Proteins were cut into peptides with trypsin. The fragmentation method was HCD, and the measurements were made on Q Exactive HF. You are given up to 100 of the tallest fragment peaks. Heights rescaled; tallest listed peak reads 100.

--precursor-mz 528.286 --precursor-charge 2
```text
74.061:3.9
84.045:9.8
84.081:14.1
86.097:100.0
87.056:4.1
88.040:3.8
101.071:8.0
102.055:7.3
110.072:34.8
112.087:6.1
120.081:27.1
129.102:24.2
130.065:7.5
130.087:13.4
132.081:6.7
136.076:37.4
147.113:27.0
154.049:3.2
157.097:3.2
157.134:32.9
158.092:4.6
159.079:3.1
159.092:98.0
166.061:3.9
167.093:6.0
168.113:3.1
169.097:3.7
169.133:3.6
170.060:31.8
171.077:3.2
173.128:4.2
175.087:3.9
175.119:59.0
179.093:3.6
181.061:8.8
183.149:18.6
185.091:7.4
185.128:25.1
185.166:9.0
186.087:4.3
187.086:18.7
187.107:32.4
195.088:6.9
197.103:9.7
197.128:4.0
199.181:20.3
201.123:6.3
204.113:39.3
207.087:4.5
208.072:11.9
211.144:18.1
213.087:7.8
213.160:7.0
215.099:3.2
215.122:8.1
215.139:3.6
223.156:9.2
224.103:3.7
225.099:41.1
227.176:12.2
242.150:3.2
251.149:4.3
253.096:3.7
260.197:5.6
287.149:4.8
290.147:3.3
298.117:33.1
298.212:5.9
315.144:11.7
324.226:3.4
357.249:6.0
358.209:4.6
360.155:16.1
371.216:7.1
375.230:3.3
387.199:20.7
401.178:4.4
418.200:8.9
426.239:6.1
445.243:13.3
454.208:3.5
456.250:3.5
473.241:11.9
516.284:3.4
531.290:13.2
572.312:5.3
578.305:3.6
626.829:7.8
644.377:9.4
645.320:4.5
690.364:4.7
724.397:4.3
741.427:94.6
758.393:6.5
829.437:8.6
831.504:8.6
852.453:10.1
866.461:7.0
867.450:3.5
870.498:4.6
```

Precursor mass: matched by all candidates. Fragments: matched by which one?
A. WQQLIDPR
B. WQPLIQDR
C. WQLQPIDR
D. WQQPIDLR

Candidate B: WQPLIQDR. Matched b and y ion counts: 5 for A, 8 for B, 5 for C and 4 for D.

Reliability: 0.99
Annotated peaks: 84.045 immonium Q-NH3 | 86.097 immonium L/I | 88.040 immonium D | 101.071 immonium Q | 112.087 immonium R-NH3 | 158.092 y1-NH3 | 159.092 immonium W | 175.119 y1 | 287.149 a2 | 290.147 y2 | 298.117 b2-NH3 | 315.144 b2 | 371.216 y6++ | 401.178 y3-NH3 | 418.200 y3 | 426.239 y7-H2O++ | 531.290 y4 | 644.377 y5 | 724.397 y6-NH3 | 741.427 y6 | 852.453 y7-NH3